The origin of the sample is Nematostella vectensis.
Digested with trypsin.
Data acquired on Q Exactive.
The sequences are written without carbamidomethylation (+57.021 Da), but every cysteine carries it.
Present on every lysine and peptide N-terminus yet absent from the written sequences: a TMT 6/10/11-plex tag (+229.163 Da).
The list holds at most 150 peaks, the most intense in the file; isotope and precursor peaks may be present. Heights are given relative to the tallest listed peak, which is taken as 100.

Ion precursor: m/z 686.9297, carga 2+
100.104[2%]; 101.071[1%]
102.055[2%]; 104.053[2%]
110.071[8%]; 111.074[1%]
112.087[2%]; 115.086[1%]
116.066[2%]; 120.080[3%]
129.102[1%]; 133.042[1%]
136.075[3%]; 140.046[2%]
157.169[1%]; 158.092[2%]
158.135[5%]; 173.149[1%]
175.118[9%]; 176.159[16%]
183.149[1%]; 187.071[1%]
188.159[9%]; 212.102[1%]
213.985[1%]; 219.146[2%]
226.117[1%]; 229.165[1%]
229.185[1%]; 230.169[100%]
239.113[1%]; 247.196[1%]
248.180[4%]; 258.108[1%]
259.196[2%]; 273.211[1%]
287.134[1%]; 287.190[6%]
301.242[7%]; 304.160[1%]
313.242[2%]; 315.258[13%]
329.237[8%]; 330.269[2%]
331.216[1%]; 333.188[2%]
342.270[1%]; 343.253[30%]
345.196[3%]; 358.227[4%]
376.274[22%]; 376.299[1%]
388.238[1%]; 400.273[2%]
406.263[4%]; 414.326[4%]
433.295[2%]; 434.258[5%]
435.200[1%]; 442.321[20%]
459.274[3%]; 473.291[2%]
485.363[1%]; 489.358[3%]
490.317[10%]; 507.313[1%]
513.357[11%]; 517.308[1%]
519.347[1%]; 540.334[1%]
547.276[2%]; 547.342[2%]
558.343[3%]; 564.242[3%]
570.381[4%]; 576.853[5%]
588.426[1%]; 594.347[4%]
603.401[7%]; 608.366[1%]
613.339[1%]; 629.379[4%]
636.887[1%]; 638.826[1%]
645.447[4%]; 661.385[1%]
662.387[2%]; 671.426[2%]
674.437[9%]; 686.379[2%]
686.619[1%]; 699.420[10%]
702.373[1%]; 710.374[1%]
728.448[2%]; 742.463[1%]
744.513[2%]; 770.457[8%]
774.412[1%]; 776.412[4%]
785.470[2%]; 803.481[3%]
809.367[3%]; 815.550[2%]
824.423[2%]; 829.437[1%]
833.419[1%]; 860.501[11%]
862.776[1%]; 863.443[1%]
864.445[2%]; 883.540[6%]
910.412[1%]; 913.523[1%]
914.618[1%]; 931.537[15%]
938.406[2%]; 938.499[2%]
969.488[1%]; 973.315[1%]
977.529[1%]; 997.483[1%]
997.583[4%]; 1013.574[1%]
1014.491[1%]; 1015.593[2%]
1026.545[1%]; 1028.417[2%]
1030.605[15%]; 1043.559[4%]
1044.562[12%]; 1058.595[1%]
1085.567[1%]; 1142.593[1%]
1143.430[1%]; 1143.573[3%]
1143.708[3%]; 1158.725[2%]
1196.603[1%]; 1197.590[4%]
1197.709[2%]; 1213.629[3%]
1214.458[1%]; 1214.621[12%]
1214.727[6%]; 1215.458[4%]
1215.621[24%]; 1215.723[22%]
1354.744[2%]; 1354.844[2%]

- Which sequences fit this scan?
  LVAGEALNK
Estimated probability: 0.99

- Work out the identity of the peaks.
  230.17 tag ion; 343.25 b(1); 376.27 y(1); 442.32 b(2); 931.54 y(7); 1030.61 y(8); 315.26 a(1); 860.50 y(6); 513.36 b(3); 699.42 b(5); 490.32 y(2); 674.44 y(4); 770.46 b(6); 603.40 y(3); 883.54 b(7); 997.58 b(8); 414.33 a(2); 570.38 b(4); 803.48 y(5); 671.43 a(5); 785.47 y(5)-H2O; 473.29 y(2)-NH3; 102.06 imm. E; 258.11 internal AGE; 485.36 a(3); 1013.57 y(8)-NH3; 742.46 a(6); 913.52 y(7)-H2O

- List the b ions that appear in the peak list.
  b1, b2, b3, b4, b5, b6, b7 and b8.

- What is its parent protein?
  Huntingtin (NEMVEDRAFT_v1g196942, A7RGU1), residues 90 to 98.